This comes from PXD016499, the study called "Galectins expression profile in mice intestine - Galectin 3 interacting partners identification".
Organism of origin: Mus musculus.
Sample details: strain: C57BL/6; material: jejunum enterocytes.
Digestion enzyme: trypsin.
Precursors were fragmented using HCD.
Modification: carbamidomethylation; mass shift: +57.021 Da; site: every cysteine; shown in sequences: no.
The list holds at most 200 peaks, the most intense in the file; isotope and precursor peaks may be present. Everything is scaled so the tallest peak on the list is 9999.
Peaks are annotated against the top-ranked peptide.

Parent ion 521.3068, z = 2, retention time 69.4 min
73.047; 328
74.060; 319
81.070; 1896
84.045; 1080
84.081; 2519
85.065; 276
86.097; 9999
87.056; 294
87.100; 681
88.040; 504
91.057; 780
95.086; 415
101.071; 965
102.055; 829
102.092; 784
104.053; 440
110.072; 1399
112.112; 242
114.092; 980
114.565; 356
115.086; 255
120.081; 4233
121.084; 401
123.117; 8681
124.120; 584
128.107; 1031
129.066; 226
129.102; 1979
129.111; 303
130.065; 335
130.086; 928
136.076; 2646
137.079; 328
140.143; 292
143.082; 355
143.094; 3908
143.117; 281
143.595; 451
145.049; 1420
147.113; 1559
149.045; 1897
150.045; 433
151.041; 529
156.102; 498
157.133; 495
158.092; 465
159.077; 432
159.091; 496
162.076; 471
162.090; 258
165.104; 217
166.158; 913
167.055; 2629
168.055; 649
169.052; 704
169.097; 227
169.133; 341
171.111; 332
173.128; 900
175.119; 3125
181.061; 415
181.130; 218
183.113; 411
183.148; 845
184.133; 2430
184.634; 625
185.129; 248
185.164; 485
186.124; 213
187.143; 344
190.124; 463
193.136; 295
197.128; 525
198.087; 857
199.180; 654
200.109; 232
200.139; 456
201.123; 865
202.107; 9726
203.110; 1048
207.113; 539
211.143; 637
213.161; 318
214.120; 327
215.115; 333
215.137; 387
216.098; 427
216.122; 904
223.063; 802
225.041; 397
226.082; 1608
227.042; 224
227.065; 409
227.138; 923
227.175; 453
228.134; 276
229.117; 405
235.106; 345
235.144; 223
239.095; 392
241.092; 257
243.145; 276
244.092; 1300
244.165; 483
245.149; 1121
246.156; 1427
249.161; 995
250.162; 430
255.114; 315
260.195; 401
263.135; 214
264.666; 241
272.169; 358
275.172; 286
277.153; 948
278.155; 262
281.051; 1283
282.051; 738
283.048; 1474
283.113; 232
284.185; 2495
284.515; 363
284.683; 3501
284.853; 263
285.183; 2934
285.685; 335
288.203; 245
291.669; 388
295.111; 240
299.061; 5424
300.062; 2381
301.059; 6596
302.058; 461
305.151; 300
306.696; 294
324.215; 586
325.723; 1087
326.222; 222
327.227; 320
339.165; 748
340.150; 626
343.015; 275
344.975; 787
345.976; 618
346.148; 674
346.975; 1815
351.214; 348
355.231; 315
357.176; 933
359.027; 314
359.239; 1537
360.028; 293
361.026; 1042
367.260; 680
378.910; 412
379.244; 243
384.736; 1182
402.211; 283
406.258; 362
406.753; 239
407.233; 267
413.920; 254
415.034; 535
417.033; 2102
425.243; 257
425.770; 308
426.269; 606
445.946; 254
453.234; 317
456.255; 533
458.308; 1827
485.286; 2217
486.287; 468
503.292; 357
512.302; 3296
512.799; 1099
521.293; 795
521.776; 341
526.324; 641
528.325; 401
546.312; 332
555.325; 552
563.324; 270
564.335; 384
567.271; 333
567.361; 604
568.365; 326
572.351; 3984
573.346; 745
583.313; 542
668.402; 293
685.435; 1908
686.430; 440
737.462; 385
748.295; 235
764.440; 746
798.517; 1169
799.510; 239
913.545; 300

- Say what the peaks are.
  y1 at 175.119, y2 at 246.156, y3 at 359.239, y4 at 458.308, y5 at 572.351, y6 at 685.435, y7 at 798.517, y8 at 913.545, b2 at 244.092, b3 at 357.176, y1-NH3 at 158.092, y5-NH3 at 555.325, y6-NH3 at 668.402, b2-H2O at 226.082, b2-NH3 at 227.065, b3-H2O at 339.165, b3-NH3 at 340.150, b4-NH3 at 453.234, b5-NH3 at 567.271, a1 at 101.071, a2 at 216.098, p-H2O++ at 512.302, imm(Q-NH3) at 84.045, imm(L/I) at 86.097, imm(N) at 87.056, imm(D) at 88.040, imm(L/I) M+1 at 87.100, p-H2O++ M+1 at 512.799

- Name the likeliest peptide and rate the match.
  QDLLNVLAR, 99%